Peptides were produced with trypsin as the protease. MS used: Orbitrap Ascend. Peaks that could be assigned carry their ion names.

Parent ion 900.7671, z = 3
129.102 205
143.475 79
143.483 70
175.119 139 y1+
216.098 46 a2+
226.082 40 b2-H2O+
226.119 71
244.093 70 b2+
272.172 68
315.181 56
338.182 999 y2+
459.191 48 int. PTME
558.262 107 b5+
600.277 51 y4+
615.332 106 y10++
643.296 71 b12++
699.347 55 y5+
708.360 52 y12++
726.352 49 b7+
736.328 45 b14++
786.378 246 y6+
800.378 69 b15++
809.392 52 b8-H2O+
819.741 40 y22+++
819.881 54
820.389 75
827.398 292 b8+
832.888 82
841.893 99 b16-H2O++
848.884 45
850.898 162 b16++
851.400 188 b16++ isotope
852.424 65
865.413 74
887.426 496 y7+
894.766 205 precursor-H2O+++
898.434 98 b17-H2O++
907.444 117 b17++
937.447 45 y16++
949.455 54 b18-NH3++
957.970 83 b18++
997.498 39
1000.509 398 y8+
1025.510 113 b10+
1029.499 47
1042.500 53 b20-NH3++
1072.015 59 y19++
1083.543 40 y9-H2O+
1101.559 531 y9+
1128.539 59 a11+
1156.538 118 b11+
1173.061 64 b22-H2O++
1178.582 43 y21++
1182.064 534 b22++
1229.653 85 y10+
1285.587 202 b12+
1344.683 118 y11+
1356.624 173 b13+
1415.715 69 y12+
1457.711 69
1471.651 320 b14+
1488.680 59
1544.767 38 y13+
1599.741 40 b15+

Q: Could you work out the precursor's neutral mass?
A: It comes to 2699.279 Da, via (m/z − 1.00728) × 3.

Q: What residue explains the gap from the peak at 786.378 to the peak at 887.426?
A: Subtraction gives 101.048, which matches the residue mass of threonine (T) (101.048).

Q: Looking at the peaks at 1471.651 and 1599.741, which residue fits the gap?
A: For a gap of 128.090, the match is lysine (K), with residue mass 128.095.

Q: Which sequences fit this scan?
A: NETGRPATPTMEADKTLTSVFDYR
Estimated confidence: 99%
Alternatives: -